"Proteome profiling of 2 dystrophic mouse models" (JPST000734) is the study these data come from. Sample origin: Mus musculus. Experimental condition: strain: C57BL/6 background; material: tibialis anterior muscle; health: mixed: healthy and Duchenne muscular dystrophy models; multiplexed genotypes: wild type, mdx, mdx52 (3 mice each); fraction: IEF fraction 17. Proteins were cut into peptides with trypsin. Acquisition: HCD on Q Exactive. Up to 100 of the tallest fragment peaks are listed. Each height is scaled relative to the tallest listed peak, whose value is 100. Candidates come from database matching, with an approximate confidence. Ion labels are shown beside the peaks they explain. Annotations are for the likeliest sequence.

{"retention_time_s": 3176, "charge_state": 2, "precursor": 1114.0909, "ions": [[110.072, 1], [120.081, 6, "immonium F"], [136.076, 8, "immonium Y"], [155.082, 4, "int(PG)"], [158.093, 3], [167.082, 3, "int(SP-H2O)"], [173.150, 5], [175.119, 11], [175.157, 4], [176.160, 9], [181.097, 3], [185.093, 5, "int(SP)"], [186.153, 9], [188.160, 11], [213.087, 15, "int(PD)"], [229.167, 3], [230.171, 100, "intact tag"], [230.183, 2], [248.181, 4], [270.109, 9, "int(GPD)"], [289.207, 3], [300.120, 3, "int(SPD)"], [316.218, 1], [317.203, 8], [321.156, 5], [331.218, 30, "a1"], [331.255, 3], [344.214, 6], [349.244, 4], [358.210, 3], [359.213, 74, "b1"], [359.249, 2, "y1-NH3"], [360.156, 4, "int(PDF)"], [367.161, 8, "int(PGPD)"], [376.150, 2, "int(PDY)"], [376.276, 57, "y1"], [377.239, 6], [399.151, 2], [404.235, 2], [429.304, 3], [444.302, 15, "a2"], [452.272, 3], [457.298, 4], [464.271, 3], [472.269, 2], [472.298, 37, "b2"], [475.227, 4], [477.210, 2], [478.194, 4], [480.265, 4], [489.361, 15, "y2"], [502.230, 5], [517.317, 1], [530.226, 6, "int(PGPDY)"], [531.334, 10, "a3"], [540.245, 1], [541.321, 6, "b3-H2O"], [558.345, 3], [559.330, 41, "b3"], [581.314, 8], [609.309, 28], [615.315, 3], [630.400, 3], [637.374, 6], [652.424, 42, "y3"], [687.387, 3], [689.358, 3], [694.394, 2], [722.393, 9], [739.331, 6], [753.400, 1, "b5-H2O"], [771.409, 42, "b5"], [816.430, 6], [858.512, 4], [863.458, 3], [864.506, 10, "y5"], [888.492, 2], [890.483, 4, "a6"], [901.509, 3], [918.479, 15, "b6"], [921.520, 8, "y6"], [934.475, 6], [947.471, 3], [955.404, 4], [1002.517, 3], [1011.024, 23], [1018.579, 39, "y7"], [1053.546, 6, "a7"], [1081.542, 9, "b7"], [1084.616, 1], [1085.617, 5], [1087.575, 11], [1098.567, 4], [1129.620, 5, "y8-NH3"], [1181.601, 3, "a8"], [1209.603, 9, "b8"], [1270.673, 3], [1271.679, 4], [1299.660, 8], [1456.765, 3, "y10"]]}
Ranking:
#1 [+229.1629]-ELSPDFYQPGPDYIK[+229.1629]: 99%
Mods: a TMT 6/10/11-plex tag on the N-terminus and a TMT 6/10/11-plex tag on K15
Calculated mass: 2226.1614 Da
Matched intensity: 68%
Backbone bonds with an ion: 12 of 14
Neutral mass: 2226.167 Da